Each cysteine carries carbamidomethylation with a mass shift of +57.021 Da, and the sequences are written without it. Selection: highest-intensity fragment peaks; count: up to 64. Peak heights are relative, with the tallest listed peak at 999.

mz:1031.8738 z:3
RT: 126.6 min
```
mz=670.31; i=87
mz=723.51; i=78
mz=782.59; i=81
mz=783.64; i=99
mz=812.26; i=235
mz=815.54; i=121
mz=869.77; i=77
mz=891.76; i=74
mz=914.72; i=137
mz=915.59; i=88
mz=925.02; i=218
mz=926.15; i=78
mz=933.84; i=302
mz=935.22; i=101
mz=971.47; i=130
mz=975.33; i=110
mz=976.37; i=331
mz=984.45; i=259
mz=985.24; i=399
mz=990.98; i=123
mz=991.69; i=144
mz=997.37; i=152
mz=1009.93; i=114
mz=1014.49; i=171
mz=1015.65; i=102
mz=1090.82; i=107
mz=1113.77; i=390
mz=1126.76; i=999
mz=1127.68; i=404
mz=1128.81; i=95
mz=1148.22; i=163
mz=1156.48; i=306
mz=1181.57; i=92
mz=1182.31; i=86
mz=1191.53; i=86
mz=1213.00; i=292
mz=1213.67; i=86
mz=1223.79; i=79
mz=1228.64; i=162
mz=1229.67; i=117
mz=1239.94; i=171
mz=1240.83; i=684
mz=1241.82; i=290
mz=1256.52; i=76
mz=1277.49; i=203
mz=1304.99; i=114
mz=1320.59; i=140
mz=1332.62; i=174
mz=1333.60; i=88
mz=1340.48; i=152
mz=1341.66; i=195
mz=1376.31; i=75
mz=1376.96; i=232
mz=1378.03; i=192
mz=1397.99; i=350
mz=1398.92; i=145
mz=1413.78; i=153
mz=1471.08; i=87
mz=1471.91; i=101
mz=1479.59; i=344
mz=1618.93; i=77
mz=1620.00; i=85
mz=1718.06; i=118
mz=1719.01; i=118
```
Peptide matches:
* K[+8.0142]YLQEICAVDQDFVK[+8.0142]NPDVTVEAFLK[+8.0142], 99%
Elemental formula: C121[13C]18H217N27[15N]6O43S
Share of listed intensity explained: 65%
Source protein: Elongation factor Ts (tsf, A6QGF7)
Location: 234-259
Species: Staphylococcus aureus
Precursor neutral mass: 3092.600 Da
Peak assignments:
- y10, 1126.76
- y11, 1240.83
- y10+i, 1127.68
- b9, 1113.77
- y24^2, 1397.99
- y25^2, 1479.59
- y20^2, 1156.48
- y16^2, 933.84
- y21^2, 1213.00
- y11+i, 1241.82
- y14^2, 812.26
- y12, 1376.96
- y22^2, 1277.49
- y23^2, 1341.66
- y12+i, 1378.03
- b8, 1014.49
- b10, 1228.64
- b24^2, 1413.78
- b23^2, 1340.48
- y8, 914.72
- y7, 815.54
- b14+i, 1719.01
- b14, 1718.06
- b10+i, 1229.67
- b22^2, 1304.99
- b18^2, 1090.82
- b8+i, 1015.65
- b12, 1471.91
- b6, 783.64
- y8+i, 915.59
- b13+i, 1620.00
- y11-17, 1223.79
- b13, 1618.93
- y15^2, 869.77

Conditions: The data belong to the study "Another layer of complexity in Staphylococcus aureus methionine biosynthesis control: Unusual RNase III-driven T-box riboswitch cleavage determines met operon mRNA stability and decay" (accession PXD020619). Sample species: Staphylococcus aureus subsp. aureus str. Newman. The protease used was trypsin. Tandem mass spectra were obtained by CID. Fragments were measured at unit resolution, so match them within 0.5 m/z.